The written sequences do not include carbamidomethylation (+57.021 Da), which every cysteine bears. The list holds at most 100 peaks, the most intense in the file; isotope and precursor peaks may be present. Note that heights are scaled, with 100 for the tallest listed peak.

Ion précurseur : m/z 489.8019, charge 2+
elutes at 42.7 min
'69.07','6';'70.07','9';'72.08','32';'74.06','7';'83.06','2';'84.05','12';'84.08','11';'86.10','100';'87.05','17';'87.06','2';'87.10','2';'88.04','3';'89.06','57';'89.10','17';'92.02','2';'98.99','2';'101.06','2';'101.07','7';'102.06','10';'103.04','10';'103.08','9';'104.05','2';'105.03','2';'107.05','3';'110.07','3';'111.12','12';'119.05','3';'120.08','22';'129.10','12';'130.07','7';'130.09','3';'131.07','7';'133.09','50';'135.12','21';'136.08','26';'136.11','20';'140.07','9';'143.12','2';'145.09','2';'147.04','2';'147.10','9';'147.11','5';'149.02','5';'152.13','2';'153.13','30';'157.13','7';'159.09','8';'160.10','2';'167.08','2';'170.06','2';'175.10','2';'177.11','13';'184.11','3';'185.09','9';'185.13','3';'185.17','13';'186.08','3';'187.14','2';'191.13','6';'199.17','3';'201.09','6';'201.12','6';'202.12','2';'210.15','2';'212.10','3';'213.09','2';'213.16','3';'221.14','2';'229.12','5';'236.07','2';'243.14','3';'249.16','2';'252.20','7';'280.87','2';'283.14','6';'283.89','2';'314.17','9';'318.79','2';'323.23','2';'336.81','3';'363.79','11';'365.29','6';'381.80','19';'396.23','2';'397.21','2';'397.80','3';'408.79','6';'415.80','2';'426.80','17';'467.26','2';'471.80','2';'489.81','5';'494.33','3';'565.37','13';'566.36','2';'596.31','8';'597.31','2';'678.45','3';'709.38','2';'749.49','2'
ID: QTALAELVK(+6.02)
Probability: 99%
PTMs: a heavy SILAC label on K9
Elemental formula: C37[13C]6H77N11O14
Calculated mass: 977.5853 Da
Mass error: +4.1 ppm
Backbone bonds with an ion: 7 of 8
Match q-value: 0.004
Order taken from the database: Q1-T2
Explained peaks:
imm(L/I): 86.10
imm(V): 72.08
y1+: 153.13
y1-H2O+: 135.12
y1-NH3+: 136.11
y5+: 565.37
imm(E-H2O): 84.05
imm(E): 102.06
internal LAE: 314.17
b6-H2O+: 596.31
y2+: 252.20
imm(T): 74.06
a1+: 101.07
b3-H2O+: 283.14
y3+: 365.29
y4+: 494.33
b2-H2O+: 212.10
y6+: 678.45
imm(L/I) iso1: 87.10
b4-H2O+: 396.23
b2-NH3+: 213.09
b7-H2O+: 709.38
b6-H2O+ iso1: 597.31
y7+: 749.49
a2+: 202.12
y5+ iso1: 566.36
b5-H2O+: 467.26
b4-NH3+: 397.21

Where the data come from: Sample: Mus musculus. Peptides were produced with trypsin as the protease. Method used for fragmentation: HCD.